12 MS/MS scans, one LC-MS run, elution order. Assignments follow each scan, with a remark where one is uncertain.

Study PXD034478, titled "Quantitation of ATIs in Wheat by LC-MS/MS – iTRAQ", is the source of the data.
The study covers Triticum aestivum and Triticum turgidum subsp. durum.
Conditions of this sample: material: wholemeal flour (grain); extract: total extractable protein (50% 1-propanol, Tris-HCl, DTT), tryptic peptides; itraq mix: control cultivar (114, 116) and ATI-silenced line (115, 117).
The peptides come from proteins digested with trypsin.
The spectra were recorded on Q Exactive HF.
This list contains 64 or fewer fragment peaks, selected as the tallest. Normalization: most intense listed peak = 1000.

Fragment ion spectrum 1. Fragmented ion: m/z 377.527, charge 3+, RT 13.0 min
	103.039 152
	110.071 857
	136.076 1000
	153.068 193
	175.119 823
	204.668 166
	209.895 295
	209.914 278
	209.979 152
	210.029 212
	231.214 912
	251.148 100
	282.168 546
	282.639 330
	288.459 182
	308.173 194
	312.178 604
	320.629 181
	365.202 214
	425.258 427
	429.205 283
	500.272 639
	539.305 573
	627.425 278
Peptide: [+144.1021]-HM[+15.9949]YNLHR
Match probability: 85%
Elemental formula: C46[13C]3H75N16[15N]O12S
Monoisotopic mass: 1129.5573 Da
Interpreted peaks: Imm-H (110.071), Imm-Y (136.076), y1 (175.119), b1 (282.168), y2 (312.178), y3 (425.258), b2 (429.205), y4 (539.305)

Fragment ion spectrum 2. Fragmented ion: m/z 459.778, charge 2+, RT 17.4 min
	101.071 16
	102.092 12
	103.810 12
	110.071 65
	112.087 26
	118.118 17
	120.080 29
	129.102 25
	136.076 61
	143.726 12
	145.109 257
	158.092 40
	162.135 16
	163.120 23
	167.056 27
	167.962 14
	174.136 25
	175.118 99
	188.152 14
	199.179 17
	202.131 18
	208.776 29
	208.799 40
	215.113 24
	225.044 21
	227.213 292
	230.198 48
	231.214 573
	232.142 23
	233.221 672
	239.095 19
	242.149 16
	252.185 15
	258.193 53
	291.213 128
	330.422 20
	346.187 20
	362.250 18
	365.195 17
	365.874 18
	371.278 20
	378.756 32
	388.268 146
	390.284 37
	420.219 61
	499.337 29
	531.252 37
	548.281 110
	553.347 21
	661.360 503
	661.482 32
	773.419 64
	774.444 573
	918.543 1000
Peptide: [+144.1021]-ILQSTGR
Match probability: 65%
Interpreted peaks: Imm-Q (101.071), Imm-R-NH3 (112.087), whole tag (145.109), y1-NH3 (158.092), y1 (175.118), y2-NH3 (215.113), a1 (230.198), y2 (232.142), b1 (258.193), b2 (371.278), y4 (420.219), b3 (499.337), y5-NH3 (531.252), y5 (548.281), y6 (661.360), p (918.543)

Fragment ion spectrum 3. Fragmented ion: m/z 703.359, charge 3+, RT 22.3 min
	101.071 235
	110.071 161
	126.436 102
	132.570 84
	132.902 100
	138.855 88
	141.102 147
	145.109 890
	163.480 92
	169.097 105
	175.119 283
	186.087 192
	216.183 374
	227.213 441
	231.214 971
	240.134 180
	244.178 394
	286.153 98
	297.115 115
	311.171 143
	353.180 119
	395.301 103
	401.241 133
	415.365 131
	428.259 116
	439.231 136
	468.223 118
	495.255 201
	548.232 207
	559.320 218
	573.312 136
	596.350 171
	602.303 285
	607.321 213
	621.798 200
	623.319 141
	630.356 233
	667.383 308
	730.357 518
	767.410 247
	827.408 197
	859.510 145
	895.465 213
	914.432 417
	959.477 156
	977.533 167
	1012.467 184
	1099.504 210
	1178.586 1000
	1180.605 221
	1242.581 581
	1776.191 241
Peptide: [+144.1021]-VPSPAAAQPADQHATLM[+15.9949]SR
Match probability: 80%
Interpreted peaks: Imm-Q (101.071), Imm-H (110.071), whole tag (145.109), y1 (175.119), a1 (216.183), PAA internal (240.134), b1 (244.178), PAAA internal (311.171), PSPA internal (353.180), b3 (428.259), PAAAQ internal (439.231), PSPAAA internal (495.255), y5-CH4SO (559.320), b5 (596.350), y11^2 (621.798), y5 (623.319), y6-CH4SO (630.356), b6 (667.383), y7-CH4SO (767.410), y8 (959.477), y11-CH4SO (1178.586), y11 (1242.581)

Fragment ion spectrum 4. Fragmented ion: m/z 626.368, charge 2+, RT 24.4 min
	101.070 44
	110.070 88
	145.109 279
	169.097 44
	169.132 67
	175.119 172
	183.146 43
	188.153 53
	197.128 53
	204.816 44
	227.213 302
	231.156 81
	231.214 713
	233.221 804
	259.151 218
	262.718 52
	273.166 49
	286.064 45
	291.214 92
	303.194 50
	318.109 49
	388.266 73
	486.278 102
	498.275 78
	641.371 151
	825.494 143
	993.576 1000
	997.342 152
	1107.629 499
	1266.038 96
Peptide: [+144.1021]-NPAALGPAVAAR
Match probability: 85%
Elemental formula: C52[13C]3H94N17[15N]O15
Monoisotopic mass: 1250.7217 Da
Interpreted peaks: whole tag (145.109), y1 (175.119), a1 (231.156), b1 (259.151), b4 (498.275), y7 (641.371), y9 (825.494), y11 (993.576)

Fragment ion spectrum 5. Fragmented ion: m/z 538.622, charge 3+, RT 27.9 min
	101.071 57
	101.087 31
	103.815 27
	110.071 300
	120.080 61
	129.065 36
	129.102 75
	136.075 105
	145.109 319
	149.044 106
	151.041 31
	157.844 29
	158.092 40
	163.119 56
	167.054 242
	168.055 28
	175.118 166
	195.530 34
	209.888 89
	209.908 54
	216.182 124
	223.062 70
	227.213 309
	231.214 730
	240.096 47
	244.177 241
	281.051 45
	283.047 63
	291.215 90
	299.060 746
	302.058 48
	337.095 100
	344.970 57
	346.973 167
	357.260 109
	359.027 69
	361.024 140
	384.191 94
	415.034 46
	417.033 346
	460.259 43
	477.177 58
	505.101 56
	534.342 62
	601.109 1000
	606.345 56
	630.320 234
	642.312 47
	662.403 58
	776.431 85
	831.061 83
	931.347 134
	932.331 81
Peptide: [+144.1021]-QELDHANQIFVR
Match probability: 85%
Elemental formula: C68[13C]3H112N21[15N]O21
Monoisotopic mass: 1612.8443 Da
Interpreted peaks: Imm-Q (101.071), Imm-H (110.071), Imm-F (120.080), whole tag (145.109), y1-NH3 (158.092), y1 (175.118), b5^2 (384.191), y4 (534.342), b4 (630.320), y5 (662.403), y6 (776.431)

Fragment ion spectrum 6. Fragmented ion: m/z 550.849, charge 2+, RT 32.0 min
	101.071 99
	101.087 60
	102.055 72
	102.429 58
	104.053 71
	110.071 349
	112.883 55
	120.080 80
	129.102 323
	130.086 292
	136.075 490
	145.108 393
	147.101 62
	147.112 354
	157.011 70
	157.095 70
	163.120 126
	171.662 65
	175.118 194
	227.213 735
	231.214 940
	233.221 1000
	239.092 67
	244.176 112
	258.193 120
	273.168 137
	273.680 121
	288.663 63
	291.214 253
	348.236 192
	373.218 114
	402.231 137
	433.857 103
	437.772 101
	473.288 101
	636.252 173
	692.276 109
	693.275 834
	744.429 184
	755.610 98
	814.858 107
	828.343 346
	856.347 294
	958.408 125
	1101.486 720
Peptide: no confident match

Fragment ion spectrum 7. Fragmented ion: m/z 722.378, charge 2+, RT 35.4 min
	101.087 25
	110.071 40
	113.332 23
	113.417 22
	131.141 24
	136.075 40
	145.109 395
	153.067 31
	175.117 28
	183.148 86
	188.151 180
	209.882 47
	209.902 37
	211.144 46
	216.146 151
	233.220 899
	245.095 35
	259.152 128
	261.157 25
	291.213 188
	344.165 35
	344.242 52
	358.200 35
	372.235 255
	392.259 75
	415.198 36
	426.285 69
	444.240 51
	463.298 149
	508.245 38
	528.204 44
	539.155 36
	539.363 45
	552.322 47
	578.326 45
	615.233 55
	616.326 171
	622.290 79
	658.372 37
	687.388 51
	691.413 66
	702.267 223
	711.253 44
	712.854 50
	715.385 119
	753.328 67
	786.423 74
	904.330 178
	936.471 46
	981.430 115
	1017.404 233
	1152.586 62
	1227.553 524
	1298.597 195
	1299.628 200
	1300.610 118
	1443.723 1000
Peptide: [+144.1021]-FSENMLDATK[+144.1021]
Match probability: 90%
Elemental formula: C57[13C]6H102N14[15N]2O20S
Monoisotopic mass: 1442.7319 Da
Interpreted peaks: whole tag (145.109), y1 (291.213), y2 (392.259), y3 (463.298), b3 (508.245), y4 (578.326), b4 (622.290), y5 (691.413), b5 (753.328), y7 (936.471), b7 (981.430), y9 (1152.586), p (1443.723)

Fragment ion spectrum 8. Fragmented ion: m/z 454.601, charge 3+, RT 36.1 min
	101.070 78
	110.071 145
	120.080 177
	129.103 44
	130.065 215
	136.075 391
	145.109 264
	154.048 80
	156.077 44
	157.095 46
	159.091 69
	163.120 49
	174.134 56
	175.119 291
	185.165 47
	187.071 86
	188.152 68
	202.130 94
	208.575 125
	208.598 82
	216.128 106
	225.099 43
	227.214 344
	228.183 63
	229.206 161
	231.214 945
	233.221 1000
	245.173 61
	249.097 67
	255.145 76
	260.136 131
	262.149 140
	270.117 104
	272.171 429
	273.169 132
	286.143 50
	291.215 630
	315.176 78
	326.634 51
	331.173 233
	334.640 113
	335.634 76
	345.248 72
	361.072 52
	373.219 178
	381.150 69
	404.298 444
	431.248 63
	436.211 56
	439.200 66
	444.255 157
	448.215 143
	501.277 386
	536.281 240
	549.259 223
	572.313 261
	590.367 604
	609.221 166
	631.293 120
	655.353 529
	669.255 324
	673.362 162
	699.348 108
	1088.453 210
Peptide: [+144.1021]-ADLGATVGELK[+144.1021]
Match probability: 98%
Elemental formula: C54[13C]6H104N14[15N]2O19
Monoisotopic mass: 1360.7806 Da
Interpreted peaks: whole tag (145.109), a1 (188.152), y1 (291.215), b2 (331.173), y2 (404.298), b3 (444.255), b4 (501.277), b5 (572.313), y4 (590.367), b6-H2O (655.353), b6 (673.362)

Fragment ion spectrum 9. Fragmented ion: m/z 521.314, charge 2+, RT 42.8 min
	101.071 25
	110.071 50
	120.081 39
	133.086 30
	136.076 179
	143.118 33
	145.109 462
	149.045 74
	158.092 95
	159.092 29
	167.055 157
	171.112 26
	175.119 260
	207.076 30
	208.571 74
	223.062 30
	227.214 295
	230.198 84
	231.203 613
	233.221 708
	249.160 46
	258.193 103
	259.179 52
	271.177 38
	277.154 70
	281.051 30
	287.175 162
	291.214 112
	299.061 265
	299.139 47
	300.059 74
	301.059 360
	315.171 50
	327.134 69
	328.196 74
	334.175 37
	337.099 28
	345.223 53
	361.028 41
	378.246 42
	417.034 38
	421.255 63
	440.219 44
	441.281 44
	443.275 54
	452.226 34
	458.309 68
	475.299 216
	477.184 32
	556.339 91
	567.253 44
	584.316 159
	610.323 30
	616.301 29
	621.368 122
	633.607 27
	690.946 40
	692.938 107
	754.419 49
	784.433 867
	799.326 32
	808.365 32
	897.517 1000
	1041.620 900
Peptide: [+144.1021]-IYYIGLR
Match probability: 90%
Elemental formula: C48[13C]3H80N11[15N]O11
Monoisotopic mass: 1040.6141 Da
Interpreted peaks: Imm-Y (136.076), whole tag (145.109), y1-NH3 (158.092), y1 (175.119), a1 (230.198), b1 (258.193), y2-NH3 (271.177), y3-NH3 (328.196), YIG internal (334.175), y3 (345.223), b2 (421.255), YYI internal (440.219), y4-NH3 (441.281), y4 (458.309), b3 (584.316), y5 (621.368), b5 (754.419), y6 (784.433), p (1041.620)

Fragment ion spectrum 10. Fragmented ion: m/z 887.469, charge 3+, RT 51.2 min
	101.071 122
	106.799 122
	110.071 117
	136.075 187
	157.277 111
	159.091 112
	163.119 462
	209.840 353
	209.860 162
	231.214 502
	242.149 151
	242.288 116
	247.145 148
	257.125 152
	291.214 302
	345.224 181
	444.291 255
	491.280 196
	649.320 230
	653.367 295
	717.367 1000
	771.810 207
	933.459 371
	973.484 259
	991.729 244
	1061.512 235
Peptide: unknown

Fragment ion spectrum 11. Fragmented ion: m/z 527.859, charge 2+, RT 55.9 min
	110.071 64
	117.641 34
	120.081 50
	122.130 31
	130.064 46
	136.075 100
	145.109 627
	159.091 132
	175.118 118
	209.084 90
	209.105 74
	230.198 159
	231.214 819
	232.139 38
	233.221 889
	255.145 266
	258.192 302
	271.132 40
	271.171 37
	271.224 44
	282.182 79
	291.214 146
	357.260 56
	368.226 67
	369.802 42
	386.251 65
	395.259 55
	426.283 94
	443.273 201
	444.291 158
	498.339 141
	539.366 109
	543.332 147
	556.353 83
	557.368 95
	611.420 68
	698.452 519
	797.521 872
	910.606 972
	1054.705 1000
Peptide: [+144.1021]-LVTVLPLR
Match probability: 60%
Interpreted peaks: whole tag (145.109), y1 (175.118), a1 (230.198), b1 (258.192), b2 (357.260), y3-NH3 (368.226), y4 (498.339), b4-H2O (539.366), y6 (698.452), y7 (797.521), p (1054.705)

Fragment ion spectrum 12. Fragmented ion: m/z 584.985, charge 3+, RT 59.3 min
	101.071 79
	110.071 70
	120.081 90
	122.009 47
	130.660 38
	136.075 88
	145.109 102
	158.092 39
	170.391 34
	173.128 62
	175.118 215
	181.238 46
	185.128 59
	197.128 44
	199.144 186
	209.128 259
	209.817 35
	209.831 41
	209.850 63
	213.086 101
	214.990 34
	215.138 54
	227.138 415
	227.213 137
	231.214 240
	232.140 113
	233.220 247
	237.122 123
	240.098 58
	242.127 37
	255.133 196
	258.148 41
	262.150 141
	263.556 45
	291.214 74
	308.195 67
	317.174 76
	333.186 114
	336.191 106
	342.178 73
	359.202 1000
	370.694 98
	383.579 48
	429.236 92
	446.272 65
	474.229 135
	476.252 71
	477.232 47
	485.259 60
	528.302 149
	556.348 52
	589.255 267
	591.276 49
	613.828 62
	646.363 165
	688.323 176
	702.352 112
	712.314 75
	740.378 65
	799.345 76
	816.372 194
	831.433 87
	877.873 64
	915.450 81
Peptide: [+144.1021]-FHVPDVLLPDVDSR
Match probability: 90%
Elemental formula: C77[13C]3H125N20[15N]O23
Monoisotopic mass: 1751.9328 Da
Interpreted peaks: Imm-H (110.071), Imm-F (120.081), whole tag (145.109), y1-NH3 (158.092), y1 (175.118), y2 (262.150), b5^2 (370.694), b2 (429.236), b3 (528.302), y5 (591.276), y6 (688.323), b5 (740.378)